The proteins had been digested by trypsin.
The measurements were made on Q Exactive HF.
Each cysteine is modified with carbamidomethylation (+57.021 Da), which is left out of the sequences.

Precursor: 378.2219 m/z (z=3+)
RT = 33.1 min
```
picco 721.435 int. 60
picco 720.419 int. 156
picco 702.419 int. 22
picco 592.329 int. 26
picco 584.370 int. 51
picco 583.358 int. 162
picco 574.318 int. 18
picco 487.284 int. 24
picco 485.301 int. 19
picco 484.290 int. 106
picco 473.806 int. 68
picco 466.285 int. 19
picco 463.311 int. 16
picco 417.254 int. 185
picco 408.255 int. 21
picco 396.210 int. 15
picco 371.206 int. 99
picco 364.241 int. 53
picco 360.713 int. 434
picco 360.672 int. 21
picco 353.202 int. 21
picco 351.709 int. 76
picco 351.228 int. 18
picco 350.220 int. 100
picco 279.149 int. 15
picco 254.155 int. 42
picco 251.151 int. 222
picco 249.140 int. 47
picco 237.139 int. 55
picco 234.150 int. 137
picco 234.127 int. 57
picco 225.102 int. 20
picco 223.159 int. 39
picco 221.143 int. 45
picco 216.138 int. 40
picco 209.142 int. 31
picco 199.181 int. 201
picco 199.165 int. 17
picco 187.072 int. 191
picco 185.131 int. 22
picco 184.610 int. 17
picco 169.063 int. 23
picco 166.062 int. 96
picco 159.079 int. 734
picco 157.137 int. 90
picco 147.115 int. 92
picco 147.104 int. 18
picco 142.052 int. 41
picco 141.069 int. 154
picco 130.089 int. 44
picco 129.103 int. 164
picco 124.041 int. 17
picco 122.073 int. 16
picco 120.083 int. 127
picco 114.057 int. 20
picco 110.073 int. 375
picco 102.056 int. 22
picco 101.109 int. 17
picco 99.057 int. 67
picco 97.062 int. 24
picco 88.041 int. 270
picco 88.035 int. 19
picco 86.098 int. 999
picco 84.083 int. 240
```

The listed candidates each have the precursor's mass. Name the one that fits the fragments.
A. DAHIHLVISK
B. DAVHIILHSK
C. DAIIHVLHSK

Answer: C (DAIIHVLHSK). Counting the matched b and y ions gives 2 for A, 4 for B and 8 for C.

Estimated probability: 0.99
Annotated peaks: L/I immonium (86.098); a2 (159.079); y6++ (360.713); H immonium (110.073); D immonium (88.041); K-NH3 immonium (84.083); int(IH) (251.151); b2 (187.072); y7++ (417.254); y1-H2O (129.103); y5 (583.358); y6 (720.419); y4 (484.290); int(IHV) (350.220); y3 (371.206); y1 (147.115); y6-H2O++ (351.709); y1-NH3 (130.089); y2-H2O (216.138); b2-H2O (169.063); int(AI) (185.131); y4-H2O (466.285); K immonium (101.109)